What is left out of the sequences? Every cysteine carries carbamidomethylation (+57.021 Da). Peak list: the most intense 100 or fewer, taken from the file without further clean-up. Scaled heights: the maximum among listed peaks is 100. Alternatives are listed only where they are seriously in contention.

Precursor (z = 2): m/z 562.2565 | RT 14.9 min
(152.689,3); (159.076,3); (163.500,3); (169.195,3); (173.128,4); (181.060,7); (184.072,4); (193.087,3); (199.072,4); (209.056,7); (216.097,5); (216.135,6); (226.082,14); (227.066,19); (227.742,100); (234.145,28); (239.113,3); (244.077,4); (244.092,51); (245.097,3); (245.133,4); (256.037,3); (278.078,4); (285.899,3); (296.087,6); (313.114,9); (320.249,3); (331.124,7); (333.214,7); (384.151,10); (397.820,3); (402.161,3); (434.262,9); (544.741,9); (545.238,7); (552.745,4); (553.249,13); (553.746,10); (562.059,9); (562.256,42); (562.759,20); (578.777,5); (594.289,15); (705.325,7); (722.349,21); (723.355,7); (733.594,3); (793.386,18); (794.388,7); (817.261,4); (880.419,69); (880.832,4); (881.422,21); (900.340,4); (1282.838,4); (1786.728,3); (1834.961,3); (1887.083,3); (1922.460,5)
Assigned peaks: 159.076 [internal SA] | 216.097 [a2] | 216.135 [y2-H2O] | 226.082 [b2-H2O] | 227.066 [b2-NH3] | 234.145 [y2] | 244.092 [b2] | 245.097 [b2 13C] | 313.114 [b3-H2O] | 331.124 [b3] | 333.214 [y3] | 384.151 [b4-H2O] | 402.161 [b4] | 434.262 [y4] | 553.249 [precursor-H2O^2] | 553.746 [precursor-H2O^2 13C] | 562.256 [precursor^2] | 562.759 [precursor^2 13C] | 594.289 [y5] | 705.325 [y6-NH3] | 722.349 [y6] | 723.355 [y6 13C] | 793.386 [y7] | 794.388 [y7 13C] | 880.419 [y8] | 881.422 [y8 13C]
Best match: DQSAQCTVSK
Conf.: high
Formula: C43H74N14O19S; Calculated monoisotopic mass: 1122.4975 Da; Precursor error: +0.8 ppm; Matched intensity: 64%; Cleavages seen: 7 of 9; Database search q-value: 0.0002; Order not fixed by the main ion series: D1-Q2, S9-K10

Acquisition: Protein cleavage by trypsin. Ion dissociation was performed by HCD.